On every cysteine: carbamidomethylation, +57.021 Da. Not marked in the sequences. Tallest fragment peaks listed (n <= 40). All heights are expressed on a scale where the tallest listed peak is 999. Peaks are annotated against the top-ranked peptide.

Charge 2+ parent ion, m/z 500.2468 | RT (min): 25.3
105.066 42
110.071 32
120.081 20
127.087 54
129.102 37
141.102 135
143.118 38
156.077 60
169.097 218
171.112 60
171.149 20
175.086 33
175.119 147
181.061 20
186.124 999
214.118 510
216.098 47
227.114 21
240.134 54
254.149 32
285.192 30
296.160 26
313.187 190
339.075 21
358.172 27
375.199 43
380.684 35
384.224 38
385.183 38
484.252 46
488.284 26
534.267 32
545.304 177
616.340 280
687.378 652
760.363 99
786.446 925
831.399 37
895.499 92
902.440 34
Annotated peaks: 175.119 [y1], 534.267 [y4], 760.363 [y6], 380.684 [y6(2+)], 831.399 [y7], 902.440 [y8], 169.097 [b2], 240.134 [b3], 141.102 [a2], 120.081 [immonium F]
Best hit: PAAPEFPDR (moderate)
Precursor neutral mass: 998.479 Da

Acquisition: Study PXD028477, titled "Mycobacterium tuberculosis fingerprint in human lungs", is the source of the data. The study covers Homo sapiens and Mycobacterium tuberculosis H37Rv. Protease: trypsin. MS used: Q Exactive HF-X.